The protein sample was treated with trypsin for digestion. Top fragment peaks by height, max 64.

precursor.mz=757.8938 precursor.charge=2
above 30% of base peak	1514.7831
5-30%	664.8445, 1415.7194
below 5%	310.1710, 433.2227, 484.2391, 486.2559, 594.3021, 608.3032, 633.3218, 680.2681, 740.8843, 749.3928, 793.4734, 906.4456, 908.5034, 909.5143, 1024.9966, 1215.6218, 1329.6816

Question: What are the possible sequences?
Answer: VSLC[Carbamidomethyl]FDKELLYK, confident, 99%

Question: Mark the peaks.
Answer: prec (1514.7831); y11 (1415.7194); y10²⁺ (664.8445); prec-NH3²⁺ (749.3928); y9²⁺ (608.3032); y2 (310.1710); y6 (793.4734); y9 (1215.6218); b10-H2O²⁺ (594.3021); y7 M+1 (909.5143); y7 (908.5034)

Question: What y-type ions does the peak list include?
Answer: y2, y6, y7, y9, y10 and y11.